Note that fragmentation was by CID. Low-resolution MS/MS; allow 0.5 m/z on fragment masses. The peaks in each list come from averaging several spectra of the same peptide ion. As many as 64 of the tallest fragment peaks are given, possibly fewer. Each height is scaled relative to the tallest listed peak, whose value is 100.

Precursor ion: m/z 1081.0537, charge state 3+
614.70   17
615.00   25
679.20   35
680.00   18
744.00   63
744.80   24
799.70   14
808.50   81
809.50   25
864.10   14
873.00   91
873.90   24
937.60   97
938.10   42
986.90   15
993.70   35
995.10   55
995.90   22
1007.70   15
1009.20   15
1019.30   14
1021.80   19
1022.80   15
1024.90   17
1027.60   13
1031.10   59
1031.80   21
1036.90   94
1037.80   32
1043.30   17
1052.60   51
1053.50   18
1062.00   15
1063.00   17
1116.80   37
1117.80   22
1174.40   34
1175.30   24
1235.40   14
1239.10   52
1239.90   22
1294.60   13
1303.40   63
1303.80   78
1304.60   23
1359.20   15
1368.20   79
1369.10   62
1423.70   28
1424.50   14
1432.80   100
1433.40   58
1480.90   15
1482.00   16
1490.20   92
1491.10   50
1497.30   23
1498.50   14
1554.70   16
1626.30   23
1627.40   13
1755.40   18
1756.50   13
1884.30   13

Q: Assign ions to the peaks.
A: 1009.20 [y8]; 1497.30 [y12]; 1626.30 [y13 +E]; 1755.40 [y14 +E]; 615.00 [b10++]; 679.20 [b11++ +E]; 744.00 [b12++ +E]; 808.50 [b13++ +E]; 873.00 [b14++ +E]; 937.60 [b15++ +E]; 995.10 [b16++ +D]; 1052.60 [b17++ +D]; 1116.80 [b18++ +E]; 1174.40 [b19++ +D]; 1239.10 [b20++ +E]; 1303.80 [b21++ +E]; 1432.80 [b23++ +EE]; 1490.20 [b24++ +D]; 993.70 [b24+++]; 1554.70 [b25++ +E]; 1036.90 [b25+++]; 1235.40 [y10-H2O]; 1043.30 [b17-H2O++]; 1294.60 [b21-H2O++]; 1359.20 [b22-H2O++]; 1423.70 [b23-H2O++]; 1368.20 [b22++ or y11]; 1498.50 [y12 isotope]; 1627.40 [y13 isotope]; 1756.50 [y14 isotope]

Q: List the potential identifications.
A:
1) KKNEPEDEEEEEEEEDDEDEEEEDED | near certain